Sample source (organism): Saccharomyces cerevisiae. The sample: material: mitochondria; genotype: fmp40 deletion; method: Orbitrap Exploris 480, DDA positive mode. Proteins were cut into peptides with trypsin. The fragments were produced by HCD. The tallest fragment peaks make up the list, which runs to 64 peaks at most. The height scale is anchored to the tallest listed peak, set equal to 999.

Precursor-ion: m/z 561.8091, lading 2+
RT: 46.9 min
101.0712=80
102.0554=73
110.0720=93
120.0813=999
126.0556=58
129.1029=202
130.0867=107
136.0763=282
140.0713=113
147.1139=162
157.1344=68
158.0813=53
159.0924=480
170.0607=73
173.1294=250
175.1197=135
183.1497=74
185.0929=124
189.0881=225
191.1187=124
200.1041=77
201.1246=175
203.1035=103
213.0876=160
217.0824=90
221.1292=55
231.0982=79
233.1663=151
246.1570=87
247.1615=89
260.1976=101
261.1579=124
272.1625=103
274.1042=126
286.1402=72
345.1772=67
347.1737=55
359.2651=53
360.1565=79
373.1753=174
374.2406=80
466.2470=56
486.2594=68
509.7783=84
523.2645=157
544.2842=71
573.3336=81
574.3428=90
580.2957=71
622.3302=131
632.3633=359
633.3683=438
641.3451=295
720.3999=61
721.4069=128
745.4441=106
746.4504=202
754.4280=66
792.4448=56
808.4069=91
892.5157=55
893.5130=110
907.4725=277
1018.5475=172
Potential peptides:
  ETFISADVIK [99%]
Modifications: none | Chemical formula: C51H83N11O17 | Monoisotopic mass: 1121.5968 Da | Error: +6.1 ppm | Bond coverage: 6 of 9 | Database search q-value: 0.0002 | Source protein: Obg-like ATPase homolog (YLF2, P38746) | Protein positions: 348-357 | Neutral mass: 1121.604 Da
Ions assigned: 102.06 (a1), 120.08 (immonium F), 129.10 (y1-H2O), 130.09 (y1-NH3), 147.11 (y1), 203.10 (a2), 213.09 (b2-H2O), 231.10 (b2), 260.20 (y2), 272.16 (internal ISA), 274.10 (internal SAD), 286.14 (internal ADV), 359.27 (y3), 360.16 (b3-H2O), 373.18 (internal SADV), 632.36 (y6), 745.44 (y7), 892.52 (y8)